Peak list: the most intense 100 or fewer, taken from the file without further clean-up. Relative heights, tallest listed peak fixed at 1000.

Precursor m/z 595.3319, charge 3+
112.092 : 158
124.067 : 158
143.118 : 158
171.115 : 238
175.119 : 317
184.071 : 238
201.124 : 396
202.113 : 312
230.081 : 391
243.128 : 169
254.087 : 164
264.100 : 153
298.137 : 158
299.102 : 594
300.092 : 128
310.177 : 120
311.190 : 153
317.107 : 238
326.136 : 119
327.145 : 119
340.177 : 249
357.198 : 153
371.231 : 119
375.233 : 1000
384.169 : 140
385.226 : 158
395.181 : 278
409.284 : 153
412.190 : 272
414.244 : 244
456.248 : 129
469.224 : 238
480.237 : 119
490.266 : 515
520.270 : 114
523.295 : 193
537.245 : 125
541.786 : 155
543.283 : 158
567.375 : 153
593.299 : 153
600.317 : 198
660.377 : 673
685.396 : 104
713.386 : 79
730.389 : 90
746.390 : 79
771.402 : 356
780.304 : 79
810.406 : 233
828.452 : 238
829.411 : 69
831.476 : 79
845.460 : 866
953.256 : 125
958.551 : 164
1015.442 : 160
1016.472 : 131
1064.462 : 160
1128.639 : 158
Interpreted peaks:
| m/z | ion |
|---|---|
| 143.118 | LG-28 internal |
| 171.115 | LG internal |
| 175.119 | y1 |
| 201.124 | SI internal |
| 230.081 | b2 |
| 299.102 | b3-18 |
| 317.107 | b3 |
| 375.233 | y3 |
| 412.190 | b4-18 |
| 490.266 | y4 |
| 543.283 | b5 |
| 660.377 | y6 |
| 685.396 | a7 |
| 713.386 | b7 |
| 771.402 | y7-17 |
| 845.460 | y8 |
| 958.551 | y9 |
| 1128.639 | y11 |
Shortlist:
#1 NDSILLGLIGQGLDLSR (99%)
Precursor error: -5.7 ppm; Matched intensity: 50%; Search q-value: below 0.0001; Protein match: Quinate/shikimate dehydrogenase (NAD(+)) (aroE, Q9X5C9); Residues: 2-18; Species: Corynebacterium glutamicum; Order not shown by the fragments: N1-D2, G10-Q11, G12-L13, L15-S16

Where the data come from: The sample material stems from Corynebacterium glutamicum ATCC 13032. The sample: strain: ATCC 13032; genotype: wild type; material: cells; medium: glucose minimal medium; time: late exponential phase; treatment: regular iron; dose: 36 µM iron. The peptides come from proteins digested with trypsin. Spectra were acquired on TripleTOF 6600.